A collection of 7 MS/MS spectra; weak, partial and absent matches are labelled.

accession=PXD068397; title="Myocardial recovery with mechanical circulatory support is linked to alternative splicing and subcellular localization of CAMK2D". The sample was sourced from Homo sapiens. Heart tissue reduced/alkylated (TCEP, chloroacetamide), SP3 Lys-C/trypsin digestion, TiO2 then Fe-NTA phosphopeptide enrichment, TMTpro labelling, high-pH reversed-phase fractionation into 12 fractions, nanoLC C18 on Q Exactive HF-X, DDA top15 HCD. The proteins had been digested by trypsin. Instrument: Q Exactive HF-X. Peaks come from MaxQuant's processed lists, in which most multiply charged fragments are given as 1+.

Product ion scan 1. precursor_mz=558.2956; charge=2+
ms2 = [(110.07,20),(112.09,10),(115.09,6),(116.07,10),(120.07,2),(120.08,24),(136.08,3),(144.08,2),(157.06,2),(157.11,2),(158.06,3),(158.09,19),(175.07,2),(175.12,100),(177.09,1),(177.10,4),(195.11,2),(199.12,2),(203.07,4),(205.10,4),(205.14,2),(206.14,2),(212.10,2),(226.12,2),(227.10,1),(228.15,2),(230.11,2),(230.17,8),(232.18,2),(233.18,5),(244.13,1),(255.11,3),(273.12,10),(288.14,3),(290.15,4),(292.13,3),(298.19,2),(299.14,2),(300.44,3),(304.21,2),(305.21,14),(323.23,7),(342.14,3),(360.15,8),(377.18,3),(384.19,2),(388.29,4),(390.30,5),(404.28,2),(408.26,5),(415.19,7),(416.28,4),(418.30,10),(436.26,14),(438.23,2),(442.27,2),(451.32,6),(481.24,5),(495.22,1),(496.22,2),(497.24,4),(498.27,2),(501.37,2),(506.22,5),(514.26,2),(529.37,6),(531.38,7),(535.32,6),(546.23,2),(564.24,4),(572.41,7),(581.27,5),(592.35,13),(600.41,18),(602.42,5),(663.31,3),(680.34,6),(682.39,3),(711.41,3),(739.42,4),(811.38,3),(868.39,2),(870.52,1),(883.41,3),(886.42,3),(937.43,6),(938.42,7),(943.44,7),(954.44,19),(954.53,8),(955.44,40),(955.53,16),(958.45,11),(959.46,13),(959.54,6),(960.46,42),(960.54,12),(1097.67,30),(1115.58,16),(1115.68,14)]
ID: (tmtpro)-MVGFSDR
ID confidence: very strong, 99%
Also possible: -
Calculated mass: 1114.5766 Da
Precursor mass error: +0.1 ppm
Bond coverage: 6 of 6
From protein: Myosin-binding protein C, cardiac-type (MYBPC3, Q14896)
Peak identities:
  112.09 imm(R-17)
  120.08 imm(F)
  157.11 y1-18
  158.09 y1-17
  175.12 y1
  273.12 y2-17
  290.15 y2
  292.13 internal GFS
  305.21 tag ion
  360.15 y3-17
  377.18 y3
  408.26 a1
  436.26 b1
  535.32 b2
  564.24 y5-17
  581.27 y5
  592.35 b3
  663.31 y6-17
  680.34 y6
  711.41 a4
  739.42 b4
  1115.58 prec

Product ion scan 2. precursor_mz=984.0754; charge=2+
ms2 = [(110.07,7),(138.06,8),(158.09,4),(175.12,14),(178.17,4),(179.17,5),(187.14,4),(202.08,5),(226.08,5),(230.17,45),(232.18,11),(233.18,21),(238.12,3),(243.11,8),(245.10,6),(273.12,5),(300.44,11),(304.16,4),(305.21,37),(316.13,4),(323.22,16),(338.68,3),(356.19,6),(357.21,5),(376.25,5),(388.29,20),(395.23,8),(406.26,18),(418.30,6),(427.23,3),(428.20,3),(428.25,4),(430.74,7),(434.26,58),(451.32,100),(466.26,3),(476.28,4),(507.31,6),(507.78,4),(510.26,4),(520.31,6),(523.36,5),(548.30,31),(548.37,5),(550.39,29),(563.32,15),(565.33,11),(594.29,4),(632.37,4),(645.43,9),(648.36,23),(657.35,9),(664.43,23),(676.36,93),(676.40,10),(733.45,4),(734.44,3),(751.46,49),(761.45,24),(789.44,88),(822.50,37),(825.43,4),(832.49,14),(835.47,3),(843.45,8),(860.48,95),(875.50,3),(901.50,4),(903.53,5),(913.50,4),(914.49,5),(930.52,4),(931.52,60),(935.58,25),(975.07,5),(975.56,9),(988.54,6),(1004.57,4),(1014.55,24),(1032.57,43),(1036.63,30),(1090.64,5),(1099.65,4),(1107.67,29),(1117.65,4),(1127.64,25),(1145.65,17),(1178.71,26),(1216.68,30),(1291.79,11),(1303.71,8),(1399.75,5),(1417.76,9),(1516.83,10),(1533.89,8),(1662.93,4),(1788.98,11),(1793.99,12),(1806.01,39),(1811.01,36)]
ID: (tmtpro)-Q(deam)NQLAATLASNVK(tmtpro)
ID confidence: very strong, 99%
Also possible: -
Calculated mass: 1966.1344 Da
Precursor mass error: +0.9 ppm
Bond coverage: 12 of 12
From protein: Nebulette (NEBL, O76041)
Peak identities:
  202.08 internal SN
  243.11 internal NQ
  273.12 internal ASN
  305.21 tag ion
  356.19 internal NQL
  357.21 internal LAAT
  406.26 a1
  427.23 internal NQLA
  434.26 b1
  451.32 y1
  520.31 a2
  548.30 b2
  550.39 y2
  648.36 a3
  664.43 y3
  676.36 b3
  733.45 y4-18
  734.44 y4-17
  751.46 y4
  761.45 a4
  789.44 b4
  822.50 y5
  832.49 a5
  843.45 b5-17
  860.48 b5
  913.50 b6-18
  914.49 b6-17
  931.52 b6
  935.58 y6
  975.07 prec-18^2
  975.56 prec-17^2
  1004.57 a7
  1014.55 b7-18
  1032.57 b7
  1036.63 y7
  1090.64 y8-17
  1107.67 y8
  1117.65 a8
  1127.64 b8-18
  1145.65 b8
  1178.71 y9
  1216.68 b9
  1291.79 y10
  1303.71 b10
  1399.75 b11-18
  1417.76 b11
  1516.83 b12
  1533.89 y12

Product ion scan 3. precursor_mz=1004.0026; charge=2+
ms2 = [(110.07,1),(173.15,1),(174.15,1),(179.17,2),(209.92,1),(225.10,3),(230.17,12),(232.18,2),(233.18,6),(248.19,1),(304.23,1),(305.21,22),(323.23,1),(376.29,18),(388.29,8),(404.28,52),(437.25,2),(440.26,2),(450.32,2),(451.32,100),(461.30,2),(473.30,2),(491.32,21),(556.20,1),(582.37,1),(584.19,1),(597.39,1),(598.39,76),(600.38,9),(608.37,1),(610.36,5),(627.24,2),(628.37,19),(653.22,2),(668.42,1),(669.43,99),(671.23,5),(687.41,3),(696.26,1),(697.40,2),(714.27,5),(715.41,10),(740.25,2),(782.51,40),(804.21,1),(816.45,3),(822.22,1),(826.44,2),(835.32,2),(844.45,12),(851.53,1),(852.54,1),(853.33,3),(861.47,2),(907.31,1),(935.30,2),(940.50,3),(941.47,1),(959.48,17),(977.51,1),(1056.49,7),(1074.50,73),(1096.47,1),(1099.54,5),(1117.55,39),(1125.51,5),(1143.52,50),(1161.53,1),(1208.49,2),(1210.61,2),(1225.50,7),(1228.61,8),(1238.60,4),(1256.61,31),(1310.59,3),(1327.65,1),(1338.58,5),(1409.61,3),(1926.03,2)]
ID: [+304.2071]-VSHSEDDC[+47.9847]LAFK[+304.2071]
ID confidence: weak, 40%
Also possible: anything else - weak, 60%
Peak identities:
  110.07 imm(H)
  225.10 internal SH
  305.21 tag ion
  376.29 a1
  404.28 b1
  451.32 y1
  473.30 b2-18
  491.32 b2
  598.39 y2
  600.38 a3
  610.36 b3-18
  628.37 b3
  669.43 y3
  687.41 a4
  697.40 b4-18
  715.41 b4
  782.51 y4
  816.45 a5
  826.44 b5-18
  844.45 b5
  941.47 b6-18
  959.48 b6
  1056.49 b7-18
  1074.50 b7
  1225.50 b8
  1310.59 a9
  1338.58 b9
  1409.61 b10

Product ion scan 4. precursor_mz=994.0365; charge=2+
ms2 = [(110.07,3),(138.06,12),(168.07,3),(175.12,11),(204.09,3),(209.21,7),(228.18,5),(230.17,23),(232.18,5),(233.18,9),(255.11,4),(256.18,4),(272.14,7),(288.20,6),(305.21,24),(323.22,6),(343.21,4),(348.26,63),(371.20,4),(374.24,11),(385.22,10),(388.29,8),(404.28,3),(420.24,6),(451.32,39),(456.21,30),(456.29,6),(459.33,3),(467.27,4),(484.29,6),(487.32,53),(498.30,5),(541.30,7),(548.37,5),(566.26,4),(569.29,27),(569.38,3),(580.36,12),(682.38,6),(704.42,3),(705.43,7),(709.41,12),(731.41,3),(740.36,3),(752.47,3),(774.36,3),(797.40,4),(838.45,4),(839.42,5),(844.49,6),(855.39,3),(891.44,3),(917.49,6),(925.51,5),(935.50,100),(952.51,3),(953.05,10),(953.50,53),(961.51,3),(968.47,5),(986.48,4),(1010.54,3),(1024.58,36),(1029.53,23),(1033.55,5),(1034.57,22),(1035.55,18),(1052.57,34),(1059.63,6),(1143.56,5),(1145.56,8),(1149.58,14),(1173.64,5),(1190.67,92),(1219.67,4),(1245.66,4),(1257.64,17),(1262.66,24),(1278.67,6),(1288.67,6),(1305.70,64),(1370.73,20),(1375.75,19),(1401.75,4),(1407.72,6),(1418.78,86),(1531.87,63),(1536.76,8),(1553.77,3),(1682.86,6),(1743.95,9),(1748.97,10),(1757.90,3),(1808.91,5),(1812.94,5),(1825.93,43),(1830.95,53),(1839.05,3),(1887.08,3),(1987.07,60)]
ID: [+304.2071]-C[+47.9847]LLDRVPEEEK[+304.2071]
ID confidence: weak, 40%
Also possible: anything else - weak, 60%
Peak identities:
  228.18 internal RV-28
  256.18 internal RV
  272.14 internal DR
  305.21 tag ion
  371.20 internal DRV
  385.22 internal LDR
  451.32 y1
  456.21 b1
  484.29 internal LDRV
  498.30 internal LLDR
  541.30 a2
  569.29 b2
  580.36 y2
  682.38 b3
  709.41 y3
  797.40 b4
  838.45 y4
  917.49 y5-18
  925.51 a5
  935.50 y5
  953.50 b5
  1024.58 a6
  1034.57 y6
  1035.55 b6-17
  1052.57 b6
  1173.64 y7-17
  1190.67 y7
  1278.67 b8
  1288.67 y8-17
  1305.70 y8
  1401.75 y9-17
  1407.72 b9
  1418.78 y9
  1531.87 y10
  1536.76 b10
  1987.07 prec

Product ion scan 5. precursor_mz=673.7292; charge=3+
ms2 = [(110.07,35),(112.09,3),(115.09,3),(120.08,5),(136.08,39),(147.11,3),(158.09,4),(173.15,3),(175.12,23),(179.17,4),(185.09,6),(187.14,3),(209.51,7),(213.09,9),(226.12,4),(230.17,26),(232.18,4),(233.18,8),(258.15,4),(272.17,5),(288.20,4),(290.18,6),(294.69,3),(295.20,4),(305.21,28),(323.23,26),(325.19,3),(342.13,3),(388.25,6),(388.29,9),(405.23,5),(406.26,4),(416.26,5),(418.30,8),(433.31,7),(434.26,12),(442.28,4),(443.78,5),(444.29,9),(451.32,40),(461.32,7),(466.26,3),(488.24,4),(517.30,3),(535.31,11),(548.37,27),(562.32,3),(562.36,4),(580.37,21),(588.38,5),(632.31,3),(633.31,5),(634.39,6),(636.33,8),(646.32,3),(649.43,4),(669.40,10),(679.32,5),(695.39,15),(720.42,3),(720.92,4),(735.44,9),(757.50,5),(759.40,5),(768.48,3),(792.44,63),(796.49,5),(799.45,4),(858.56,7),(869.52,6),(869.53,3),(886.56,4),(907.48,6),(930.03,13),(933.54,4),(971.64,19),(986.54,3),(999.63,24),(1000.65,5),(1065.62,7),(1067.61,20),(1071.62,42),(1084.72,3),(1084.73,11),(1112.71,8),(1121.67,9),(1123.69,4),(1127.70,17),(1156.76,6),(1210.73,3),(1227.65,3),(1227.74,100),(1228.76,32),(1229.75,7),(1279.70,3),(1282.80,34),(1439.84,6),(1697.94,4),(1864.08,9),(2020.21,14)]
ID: (tmtpro)-RPQVTLLDPN(deam)EK(tmtpro)
ID confidence: very strong, 99%
Also possible: -
Calculated mass: 2018.1657 Da
Precursor mass error: +0.0 ppm
Bond coverage: 8 of 11
From protein: NADH-cytochrome b5 reductase 1 (CYB5R1, Q9UHQ9)
Peak identities:
  112.09 imm(R-17)
  305.21 tag ion
  325.19 internal PQV
  342.13 internal PN(deam)E
  433.31 y1-18
  443.78 b5^2
  451.32 y1
  461.32 b1
  562.36 y2-18
  580.37 y2
  669.40 b3-17
  695.39 y3
  720.42 b10^2
  768.48 b4-17
  792.44 y4
  858.56 a5
  869.52 b5-17
  886.56 b5
  907.48 y5
  971.64 a6
  999.63 b6
  1084.72 a7
  1112.71 b7
  1210.73 b8-17
  1227.74 b8

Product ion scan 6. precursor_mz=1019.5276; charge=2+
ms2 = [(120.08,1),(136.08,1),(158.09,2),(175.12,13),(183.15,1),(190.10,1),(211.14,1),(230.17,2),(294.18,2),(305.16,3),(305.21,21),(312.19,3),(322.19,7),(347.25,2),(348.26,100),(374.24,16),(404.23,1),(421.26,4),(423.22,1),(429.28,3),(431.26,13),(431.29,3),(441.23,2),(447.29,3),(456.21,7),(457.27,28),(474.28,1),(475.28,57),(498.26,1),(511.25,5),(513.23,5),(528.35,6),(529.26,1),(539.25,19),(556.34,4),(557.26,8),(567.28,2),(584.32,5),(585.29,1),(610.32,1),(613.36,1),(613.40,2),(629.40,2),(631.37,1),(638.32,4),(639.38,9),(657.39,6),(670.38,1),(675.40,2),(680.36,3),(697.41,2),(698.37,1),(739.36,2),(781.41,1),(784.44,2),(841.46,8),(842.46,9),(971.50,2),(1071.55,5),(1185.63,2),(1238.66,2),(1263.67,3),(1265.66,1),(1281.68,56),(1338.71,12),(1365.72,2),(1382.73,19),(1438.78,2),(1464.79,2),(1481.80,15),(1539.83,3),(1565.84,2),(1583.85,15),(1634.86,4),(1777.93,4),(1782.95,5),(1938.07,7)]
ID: [+304.2071]-C[+47.9847]TVTPLTEGSLYVFR
ID confidence: weak, 40%
Also possible: anything else - weak, 60%
Peak identities:
  120.08 imm(F)
  136.08 imm(Y)
  158.09 y1-17
  175.12 y1
  294.18 internal TPL-18
  305.16 y2-17
  305.21 tag ion
  312.19 internal TPL
  322.19 y2
  404.23 y3-17
  421.26 y3
  441.23 internal PLTE
  456.21 b1
  498.26 internal PLTEG
  529.26 a2
  539.25 b2-18
  557.26 b2
  584.32 y4
  585.29 internal PLTEGS
  638.32 b3-18
  697.41 y5
  739.36 b4-18
  784.44 y6
  841.46 y7
  1071.55 y9
  1263.67 y11-18
  1281.68 y11
  1382.73 y12
  1481.80 y13

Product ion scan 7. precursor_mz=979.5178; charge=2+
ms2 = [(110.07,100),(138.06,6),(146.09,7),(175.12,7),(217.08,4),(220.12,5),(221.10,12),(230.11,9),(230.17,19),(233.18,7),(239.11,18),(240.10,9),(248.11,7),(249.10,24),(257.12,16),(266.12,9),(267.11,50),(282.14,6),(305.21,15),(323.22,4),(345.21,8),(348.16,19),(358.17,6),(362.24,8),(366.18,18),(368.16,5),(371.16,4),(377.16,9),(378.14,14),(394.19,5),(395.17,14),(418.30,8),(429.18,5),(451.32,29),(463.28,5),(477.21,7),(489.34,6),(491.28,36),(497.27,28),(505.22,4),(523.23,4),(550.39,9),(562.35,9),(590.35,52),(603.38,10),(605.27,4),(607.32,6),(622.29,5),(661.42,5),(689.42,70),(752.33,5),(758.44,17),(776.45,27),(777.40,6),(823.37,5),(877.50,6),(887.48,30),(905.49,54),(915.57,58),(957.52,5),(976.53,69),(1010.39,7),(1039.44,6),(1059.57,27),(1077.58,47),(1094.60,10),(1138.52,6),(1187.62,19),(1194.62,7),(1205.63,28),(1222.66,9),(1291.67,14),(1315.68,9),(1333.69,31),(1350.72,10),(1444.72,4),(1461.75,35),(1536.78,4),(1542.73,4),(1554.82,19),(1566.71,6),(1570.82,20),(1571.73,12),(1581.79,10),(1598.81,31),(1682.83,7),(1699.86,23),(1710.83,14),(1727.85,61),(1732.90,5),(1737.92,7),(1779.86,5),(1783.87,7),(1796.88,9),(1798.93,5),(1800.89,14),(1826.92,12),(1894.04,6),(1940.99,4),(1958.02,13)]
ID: (tmtpro)-GEVVSEATQQQHEVL
ID confidence: strong, 90%
Also possible: -
Calculated mass: 1957.0077 Da
Precursor mass error: +6.8 ppm
Bond coverage: 14 of 14
From protein: Desmin (DES, P17661)
Peak identities:
  110.07 imm(H)
  217.08 internal SE
  230.11 internal TQ
  239.11 internal HE-28
  249.10 internal HE-18
  257.12 internal QQ
  266.12 internal QH
  267.11 internal HE
  305.21 tag ion
  348.16 internal HEV-18
  358.17 internal TQQ
  362.24 b1
  366.18 internal HEV
  377.16 internal QHE-18
  394.19 internal QQH
  395.17 internal QHE
  463.28 a2
  491.28 b2
  497.27 y4
  523.23 internal QQHE
  562.35 a3
  590.35 b3
  607.32 y5-18
  661.42 a4
  689.42 b4
  758.44 b5-18
  776.45 b5
  877.50 a6
  887.48 b6-18
  905.49 b6
  976.53 b7
  1059.57 b8-18
  1077.58 b8
  1187.62 b9-18
  1205.63 b9
  1315.68 b10-18
  1333.69 b10
  1444.72 b11-17
  1461.75 b11
  1570.82 a12
  1581.79 b12-17
  1598.81 b12
  1699.86 a13
  1710.83 b13-17
  1727.85 b13
  1798.93 a14
  1826.92 b14
  1958.02 prec